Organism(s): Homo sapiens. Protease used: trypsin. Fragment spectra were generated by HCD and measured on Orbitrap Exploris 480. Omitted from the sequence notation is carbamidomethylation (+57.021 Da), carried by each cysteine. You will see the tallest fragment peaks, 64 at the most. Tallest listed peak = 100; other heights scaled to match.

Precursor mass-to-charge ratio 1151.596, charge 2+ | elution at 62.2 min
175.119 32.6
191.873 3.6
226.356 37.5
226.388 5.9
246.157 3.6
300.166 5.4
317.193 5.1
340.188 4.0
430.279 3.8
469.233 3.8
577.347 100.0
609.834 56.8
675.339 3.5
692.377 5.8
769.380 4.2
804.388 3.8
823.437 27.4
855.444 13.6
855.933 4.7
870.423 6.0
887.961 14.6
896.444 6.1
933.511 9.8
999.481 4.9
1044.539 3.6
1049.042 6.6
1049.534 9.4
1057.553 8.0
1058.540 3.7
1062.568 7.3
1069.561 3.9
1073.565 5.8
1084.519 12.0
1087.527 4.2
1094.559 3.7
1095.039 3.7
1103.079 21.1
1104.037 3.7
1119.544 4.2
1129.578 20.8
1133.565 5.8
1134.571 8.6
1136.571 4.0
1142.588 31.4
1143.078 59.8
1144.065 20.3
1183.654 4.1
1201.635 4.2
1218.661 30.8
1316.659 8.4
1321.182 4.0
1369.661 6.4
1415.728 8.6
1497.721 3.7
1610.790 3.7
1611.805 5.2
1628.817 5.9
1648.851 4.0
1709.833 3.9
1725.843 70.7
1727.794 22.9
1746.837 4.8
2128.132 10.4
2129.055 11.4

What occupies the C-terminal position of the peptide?
That is arginine (R).

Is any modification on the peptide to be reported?
No, there is none to report.

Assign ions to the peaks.
y1: 175.119
y2: 246.157
y3-17: 300.166
y3: 317.193
internal PLE: 340.188
y4: 430.279
internal PLEE: 469.233
y5: 577.347
y10(2+): 609.834
y6: 692.377
y14(2+): 823.437
b8: 870.423
y15(2+): 887.961
y8: 933.511
y18-17(2+): 1049.042
y18(2+): 1057.553
y9: 1062.568
b10: 1084.519
p-18(2+): 1142.588
p-17(2+): 1143.078
y10-17: 1201.635
y10: 1218.661
y11-17: 1316.659
b12: 1369.661
y12-17: 1415.728
b13: 1497.721
b15: 1725.843

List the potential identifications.
* STPLEENVVDREQIDFLAAR - 0.90

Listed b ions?
b8, b10, b12, b13 and b15.

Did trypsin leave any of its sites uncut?
1 (after R11).